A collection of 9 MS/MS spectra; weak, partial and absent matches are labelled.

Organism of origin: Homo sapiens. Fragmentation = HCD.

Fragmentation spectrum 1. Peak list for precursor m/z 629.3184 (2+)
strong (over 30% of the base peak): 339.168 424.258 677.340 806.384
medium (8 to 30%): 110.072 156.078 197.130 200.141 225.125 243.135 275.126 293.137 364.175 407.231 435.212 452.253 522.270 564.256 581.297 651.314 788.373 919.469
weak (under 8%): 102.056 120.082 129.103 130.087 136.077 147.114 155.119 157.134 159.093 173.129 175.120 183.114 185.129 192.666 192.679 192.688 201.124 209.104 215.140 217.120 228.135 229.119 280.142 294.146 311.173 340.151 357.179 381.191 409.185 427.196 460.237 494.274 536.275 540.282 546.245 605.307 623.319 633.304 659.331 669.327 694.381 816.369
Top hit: [-17.0265]-QLNIELEAAHH, near certain, 99%
PTMs: cyclisation to pyroglutamate on the N-terminus; Precursor mass error: +5.8 ppm; Share of listed intensity explained: 79%; Bonds covered: 9 of 10; Measured neutral mass: 1256.622 Da
Labelled peaks: b3 (339.168) | y7 (806.384) | y6 (677.340) | a4 (424.258) | y5 (564.256) | y1 (156.078) | b2 (225.125) | b4 (452.253) | Imm-H (110.072) | y4 (435.212) | a2 (197.130) | y2 (293.137) | y7-H2O (788.373) | internal LN-CO (200.141) | y2-H2O (275.126) | b5 (581.297) | internal IE (243.135) | y3 (364.175) | y8 (919.469) | internal LN (228.135) | y5-H2O (546.245) | internal EAAH (409.185) | internal IE-CO (215.140) | internal AAH (280.142) | internal NIE (357.179) | a3 (311.173) | internal AH (209.104) | y8++ (460.237) | Imm-E (102.056) | y6-H2O (659.331) | b6 (694.381)

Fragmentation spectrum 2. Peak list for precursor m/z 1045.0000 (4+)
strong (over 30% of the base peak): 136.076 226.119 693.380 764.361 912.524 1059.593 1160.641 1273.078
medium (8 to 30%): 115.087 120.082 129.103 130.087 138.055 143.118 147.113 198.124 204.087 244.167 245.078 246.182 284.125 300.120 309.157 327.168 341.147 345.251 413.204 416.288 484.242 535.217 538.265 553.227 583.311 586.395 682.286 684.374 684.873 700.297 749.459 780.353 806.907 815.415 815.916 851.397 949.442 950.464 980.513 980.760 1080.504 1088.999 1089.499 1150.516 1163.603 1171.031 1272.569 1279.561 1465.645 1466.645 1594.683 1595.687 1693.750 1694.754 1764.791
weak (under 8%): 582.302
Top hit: EMTKNQVSLTC[+57.0215]LVKGFYPSDIAVEWESNGQPENNYK at M+1, toss-up, 45%; else EMTKN[+0.9840]QVSLTC[+57.0215]LVKGFYPSDIAVEWESNGQPENNYK, long shot, 25%; else EMTKNQ[+0.9840]VSLTC[+57.0215]LVKGFYPSDIAVEWESNGQPENNYK, long shot, 15%
Measured neutral mass: 4175.971 Da (M+1 peak)
Labelled peaks for the first candidate: y6 (764.361) | Imm-Y (136.076) | y22++ isotope (1273.078) | y19++ isotope (1089.499) | y1 (147.113) | y13 isotope (1595.687) | internal PSD (300.120) | y13 (1594.683) | y1-H2O (129.103) | y19++ (1088.999) | Imm-F (120.082) | y22++ (1272.569) | y12 isotope (1466.645) | y10 (1150.516) | y15 (1764.791) | y12 (1465.645) | y11 (1279.561) | y8 (949.442) | internal PSDIAV (583.311) | y14 isotope (1694.754) | y1-NH3 (130.087) | internal PSDIA (484.242) | y4 (538.265) | y14 (1693.750) | internal PSDI (413.204) | internal PEN (341.147)

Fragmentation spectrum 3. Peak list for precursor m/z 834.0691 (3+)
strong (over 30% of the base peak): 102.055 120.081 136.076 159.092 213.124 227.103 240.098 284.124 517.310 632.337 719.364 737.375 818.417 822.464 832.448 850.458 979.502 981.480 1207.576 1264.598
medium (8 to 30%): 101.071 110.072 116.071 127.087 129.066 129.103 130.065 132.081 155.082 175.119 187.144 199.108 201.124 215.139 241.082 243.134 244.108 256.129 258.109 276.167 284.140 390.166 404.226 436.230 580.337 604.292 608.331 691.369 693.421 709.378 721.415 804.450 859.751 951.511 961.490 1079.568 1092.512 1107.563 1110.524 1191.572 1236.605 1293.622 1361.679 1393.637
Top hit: EPRAPWIEQEGPEYWDLQTR, near certain, 99%
PTMs: none; Precursor mass error: +1.4 ppm; Share of listed intensity explained: 80%; Bonds covered: 15 of 19; Measured neutral mass: 2499.185 Da
Labelled peaks: y6 (818.417) | y4 (517.310) | y7 (981.480) | Imm-W (159.092) | y5 (632.337) | b2 (227.103) | y10 (1264.598) | b7 (850.458) | b6 (737.375) | b6-H2O (719.364) | y9 (1207.576) | Imm-Y (136.076) | internal EQ-H2O (240.098) | b7-H2O (832.448) | a1 (102.055) | internal EGP (284.124) | b8 (979.502) | a7 (822.464) | internal GP (155.082) | y8 (1110.524) | internal PRAPWI (721.415) | y1 (175.119) | a2 (199.108) | y3 (404.226) | y2 (276.167) | Imm-Q (101.071) | internal PRAPW (608.331) | b9 (1107.563) | b8-H2O (961.490) | b4-H2O (436.230) | internal EQ (258.109) | b11 (1293.622) | a6 (709.378) | internal IE-CO (215.139) | internal GP-CO (127.087) | internal PEY (390.166) | y11 (1393.637) | b10 (1236.605) | a9 (1079.568) | internal IE (243.134) | y9++ (604.292) | y8-H2O (1092.512) | internal PW (284.140) | a8 (951.511)

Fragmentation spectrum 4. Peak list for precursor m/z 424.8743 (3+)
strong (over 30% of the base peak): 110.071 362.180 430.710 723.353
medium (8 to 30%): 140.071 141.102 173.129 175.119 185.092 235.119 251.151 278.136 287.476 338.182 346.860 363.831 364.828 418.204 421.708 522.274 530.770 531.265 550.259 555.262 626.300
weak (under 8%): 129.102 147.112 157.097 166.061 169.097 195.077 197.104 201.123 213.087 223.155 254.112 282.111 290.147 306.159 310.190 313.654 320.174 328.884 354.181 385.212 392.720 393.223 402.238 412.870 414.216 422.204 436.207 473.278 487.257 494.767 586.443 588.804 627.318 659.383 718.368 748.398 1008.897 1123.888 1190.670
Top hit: [-17.0265]-QTSLHPAHQDR, near certain, 99%
PTMs: cyclisation to pyroglutamate on the N-terminus; Precursor mass error: +0.3 ppm; Share of listed intensity explained: 71%; Bonds covered: 8 of 10; Measured neutral mass: 1271.601 Da
Labelled peaks: Imm-H (110.071) | y6++ (362.180) | y6 (723.353) | y7++ (430.710) | y3 (418.204) | y5 (626.300) | y4 (555.262) | y9++ (530.770) | y4++ (278.136) | internal SLH (338.182) | a2 (185.092) | y1 (175.119) | b5 (550.259) | y7-H2O++ (421.708) | internal SL-CO (173.129) | internal LH (251.151) | internal HP (235.119) | internal PA-CO (141.102) | b2 (213.087) | y2 (290.147) | internal SLH-H2O (320.174) | y9+++ (354.181) | b2-H2O (195.077) | y5++ (313.654) | b3-H2O (282.111) | internal LH-CO (223.155) | internal HPA (306.159) | internal SL (201.123) | internal PA (169.097)

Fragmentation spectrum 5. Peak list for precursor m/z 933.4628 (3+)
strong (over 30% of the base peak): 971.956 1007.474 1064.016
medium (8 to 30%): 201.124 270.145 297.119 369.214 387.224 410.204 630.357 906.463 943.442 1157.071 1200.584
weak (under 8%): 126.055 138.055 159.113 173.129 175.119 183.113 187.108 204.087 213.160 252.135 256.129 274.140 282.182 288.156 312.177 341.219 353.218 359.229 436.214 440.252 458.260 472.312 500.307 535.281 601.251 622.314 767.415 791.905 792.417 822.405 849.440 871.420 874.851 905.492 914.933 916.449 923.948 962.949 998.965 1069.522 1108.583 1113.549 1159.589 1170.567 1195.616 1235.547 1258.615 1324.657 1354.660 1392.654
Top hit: [+42.0106]-SRISSVLAGGSC[+57.0215]RAPSTYGGGLSVSSSR, very likely, 90%
PTMs: acetylation on the N-terminus and carbamidomethylation on C12; Precursor mass error: -4.0 ppm; Share of listed intensity explained: 73%; Bonds covered: 19 of 27; Measured neutral mass: 2797.367 Da
Labelled peaks: y20++ (971.956) | y21++ (1007.474) | y22++ (1064.016) | y10 (906.463) | y19++ (943.442) | y24++ (1157.071) | internal ISS-H2O (270.145) | internal ISSV (387.224) | y25++ (1200.584) | internal IS (201.124) | y23++ (1113.549) | y11 (1069.522) | internal SSV (274.140) | y6 (622.314) | y18++ (914.933) | y1 (175.119) | internal APS (256.129) | y20-H2O++ (962.949) | y9 (849.440) | y14 (1354.660) | y8 (792.417) | y4 (436.214) | internal IS-CO (173.129) | y21-NH3++ (998.965) | y5 (535.281) | internal ISS (288.156) | internal VLAG (341.219) | internal SV (187.108) | internal SV-CO (159.113) | internal VL (213.160) | y12 (1170.567) | internal IS-H2O (183.113) | y17++ (871.420)

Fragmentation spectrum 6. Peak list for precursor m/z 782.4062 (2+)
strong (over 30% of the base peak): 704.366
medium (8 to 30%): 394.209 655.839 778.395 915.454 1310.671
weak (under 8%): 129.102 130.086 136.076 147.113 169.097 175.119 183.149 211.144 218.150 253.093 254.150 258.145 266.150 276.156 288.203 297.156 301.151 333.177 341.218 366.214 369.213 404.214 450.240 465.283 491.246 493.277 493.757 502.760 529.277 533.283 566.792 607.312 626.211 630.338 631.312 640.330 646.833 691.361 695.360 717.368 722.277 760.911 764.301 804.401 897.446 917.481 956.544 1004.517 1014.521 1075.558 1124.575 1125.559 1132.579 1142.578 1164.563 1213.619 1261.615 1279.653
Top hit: [+43.0058]-LPPAQVHSSLSAGEK, very likely, 90%
PTMs: carbamylation on the N-terminus; Precursor mass error: -4.7 ppm; Share of listed intensity explained: 75%; Bonds covered: 13 of 14; Measured neutral mass: 1562.798 Da
Labelled peaks: y14++ (704.366) | y13 (1310.671) | y13++ (655.839) | y9 (915.454) | y8 (778.395) | internal PPAQ (394.209) | a1 (129.102) | y1 (147.113) | y10 (1014.521) | y14-H2O++ (695.360) | internal PPAQV (493.277) | y3 (333.177) | y12 (1213.619) | y5 (491.246) | internal PAQ (297.156) | y1-NH3 (130.086) | y12++ (607.312) | y2-H2O (258.145) | internal PPA (266.150) | y11 (1142.578) | internal PPAQVH (630.338) | b2 (254.150) | y4 (404.214) | y7 (691.361) | y2 (276.156) | internal PAQVH (533.283) | y11-NH3 (1125.559) | internal PA (169.097) | y13-H2O++ (646.833) | y9-H2O (897.446) | y11-H2O (1124.575)

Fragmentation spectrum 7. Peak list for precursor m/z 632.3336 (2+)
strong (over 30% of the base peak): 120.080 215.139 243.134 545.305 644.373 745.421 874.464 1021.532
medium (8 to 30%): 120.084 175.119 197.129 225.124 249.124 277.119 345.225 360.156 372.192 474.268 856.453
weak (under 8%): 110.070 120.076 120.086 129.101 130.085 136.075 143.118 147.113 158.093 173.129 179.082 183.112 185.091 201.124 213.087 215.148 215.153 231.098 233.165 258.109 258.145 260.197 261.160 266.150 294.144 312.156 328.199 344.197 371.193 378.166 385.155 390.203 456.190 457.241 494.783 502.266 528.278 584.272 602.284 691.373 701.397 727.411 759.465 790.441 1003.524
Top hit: ELFQ[+0.9840]TVAEGLR, near certain, 99%
PTMs: deamidation on Q4; Precursor mass error: +1.6 ppm; Share of listed intensity explained: 87%; Bonds covered: 8 of 10; Measured neutral mass: 1262.653 Da
Labelled peaks: y7 (745.421) | a2 (215.139) | y9 (1021.532) | y5 (545.305) | y8 (874.464) | Imm-F (120.080) | y6 (644.373) | b2 (243.134) | y3 (345.225) | internal FQ[+0.9840] (277.119) | y8-H2O (856.453) | y1 (175.119) | y4 (474.268) | internal FQ[+0.9840]-CO (249.124) | internal FQ[+0.9840]T-H2O (360.156) | b3-H2O (372.192) | b2-H2O (225.124) | internal FQ[+0.9840]T (378.166) | internal Q[+0.9840]T-H2O (213.087) | y3-NH3 (328.199) | b3 (390.203) | y7-H2O (727.411) | internal TV-CO (173.129) | internal LF-CO (233.165) | y5-NH3 (528.278) | y1-NH3 (158.093) | internal TV (201.124) | b5-H2O (602.284) | y9-H2O (1003.524) | internal Q[+0.9840]T (231.098) | internal LF (261.160) | internal AEG (258.109) | y4-NH3 (457.241) | y9-H2O++ (502.266) | internal TV-H2O (183.112) | internal AEGL (371.193)

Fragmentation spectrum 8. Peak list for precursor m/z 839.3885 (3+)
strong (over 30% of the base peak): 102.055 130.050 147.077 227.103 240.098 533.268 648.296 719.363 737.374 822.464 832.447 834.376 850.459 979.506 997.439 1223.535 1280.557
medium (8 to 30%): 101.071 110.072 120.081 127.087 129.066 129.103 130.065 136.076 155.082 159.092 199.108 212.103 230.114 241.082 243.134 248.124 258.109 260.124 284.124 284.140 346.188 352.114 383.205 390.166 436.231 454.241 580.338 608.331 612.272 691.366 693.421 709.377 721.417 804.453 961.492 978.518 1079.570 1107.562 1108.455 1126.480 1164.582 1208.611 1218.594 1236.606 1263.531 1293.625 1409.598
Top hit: EPRAPWIEQEGPEYWDRETQ, near certain, 99%
PTMs: none; Precursor mass error: +1.3 ppm; Share of listed intensity explained: 85%; Bonds covered: 16 of 19; Measured neutral mass: 2515.144 Da
Labelled peaks: y6 (834.376) | y7 (997.439) | b6-H2O (719.363) | b7 (850.459) | y10 (1280.557) | y9 (1223.535) | b6 (737.374) | y1 (147.077) | y5 (648.296) | y4 (533.268) | b2 (227.103) | internal EQ-H2O (240.098) | b7-H2O (832.447) | y1-NH3 (130.050) | b8 (979.506) | a7 (822.464) | a1 (102.055) | Imm-Y (136.076) | internal PRAPW (608.331) | Imm-Q (101.071) | Imm-W (159.092) | internal EGP (284.124) | internal GP (155.082) | b8-H2O (961.492) | a2 (199.108) | b9 (1107.562) | internal EQ (258.109) | y1-H2O (129.066) | b11 (1293.625) | internal PRAPWI (721.417) | y11 (1409.598) | b4-H2O (436.231) | internal GP-CO (127.087) | y8 (1126.480) | b10 (1236.606) | y2 (248.124) | internal PW (284.140) | a9 (1079.570) | a6 (709.377) | y9++ (612.272) | a10 (1208.611) | b4 (454.241) | internal IE (243.134) | y2-H2O (230.114) | b3 (383.205) | internal PEY (390.166) | y10-NH3 (1263.531) | b10-H2O (1218.594)

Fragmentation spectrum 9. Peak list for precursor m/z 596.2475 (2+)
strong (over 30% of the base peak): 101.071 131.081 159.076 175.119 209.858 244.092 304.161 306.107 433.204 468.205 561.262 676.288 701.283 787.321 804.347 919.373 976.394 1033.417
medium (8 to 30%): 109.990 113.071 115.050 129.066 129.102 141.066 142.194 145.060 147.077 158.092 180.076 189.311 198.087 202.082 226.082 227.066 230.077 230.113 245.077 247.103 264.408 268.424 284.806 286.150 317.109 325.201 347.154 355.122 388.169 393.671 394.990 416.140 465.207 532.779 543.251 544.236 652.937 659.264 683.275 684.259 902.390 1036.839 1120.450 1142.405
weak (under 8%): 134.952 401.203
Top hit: ASGGDQDQEER, near certain, 99%
PTMs: none; Precursor mass error: +0.4 ppm; Share of listed intensity explained: 63%; Bonds covered: 10 of 10; Measured neutral mass: 1190.480 Da
Labelled peaks: y5 (676.288) | y4 (561.262) | y2 (304.161) | y6 (804.347) | y1 (175.119) | internal DQ (244.092) | y9 (1033.417) | y3 (433.204) | y6-NH3 (787.321) | y8 (976.394) | b2 (159.076) | a2 (131.081) | Imm-Q (101.071) | y7 (919.373) | internal GGD (230.077) | b2-H2O (141.066) | b3-H2O (198.087) | internal SGG (202.082) | y10 (1120.450) | y2-H2O (286.150) | y4-H2O (543.251) | internal GG (115.050) | y1-NH3 (158.092) | internal SG (145.060) | internal GDQD (416.140) | y4-NH3 (544.236) | internal SGGD (317.109) | y6-H2O++ (393.671) | y5-NH3 (659.264)